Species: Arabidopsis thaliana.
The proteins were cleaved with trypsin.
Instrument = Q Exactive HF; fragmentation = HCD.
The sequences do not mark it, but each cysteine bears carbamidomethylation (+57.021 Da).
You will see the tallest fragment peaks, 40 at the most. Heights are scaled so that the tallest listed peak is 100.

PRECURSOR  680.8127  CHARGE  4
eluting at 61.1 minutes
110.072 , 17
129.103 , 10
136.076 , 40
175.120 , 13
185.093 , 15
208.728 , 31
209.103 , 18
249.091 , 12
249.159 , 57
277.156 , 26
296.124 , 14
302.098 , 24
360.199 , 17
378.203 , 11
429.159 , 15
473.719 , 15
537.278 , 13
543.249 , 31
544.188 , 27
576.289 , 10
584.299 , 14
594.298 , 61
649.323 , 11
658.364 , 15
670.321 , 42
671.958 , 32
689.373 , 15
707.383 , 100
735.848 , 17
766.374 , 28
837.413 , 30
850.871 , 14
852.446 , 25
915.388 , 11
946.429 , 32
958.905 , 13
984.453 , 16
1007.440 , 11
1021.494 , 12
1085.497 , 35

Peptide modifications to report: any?
The answer is yes: deamidation on N16.

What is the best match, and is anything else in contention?
AHGTAVGLPSEDDMGN(deam)SEVGHNALGAGR (strong)

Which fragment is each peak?
- 707.38: b8
- 594.30: b7
- 670.32: y14²⁺
- 671.96: y20³⁺
- 544.19: internal PSEDD
- 852.45: y9
- 209.10: b2
- 110.07: imm. H
- 360.20: y4
- 735.85: y15²⁺
- 429.16: internal PSED
- 185.09: internal PS
- 689.37: b8-H2O
- 658.36: y7
- 850.87: y17²⁺
- 584.30: y12²⁺
- 537.28: b6
- 958.91: y19²⁺
- 175.12: y1
- 915.39: y18²⁺
- 1007.44: y20²⁺
- 576.29: b7-H2O

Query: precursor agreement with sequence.
theoretical_mz=680.8137; error=-1.4 ppm.

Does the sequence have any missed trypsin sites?
There are none.

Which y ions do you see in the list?
y1, y4, y7, y9, y12, y14, y15, y17, y18, y19 and y20.

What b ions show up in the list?
b2, b6, b7 and b8.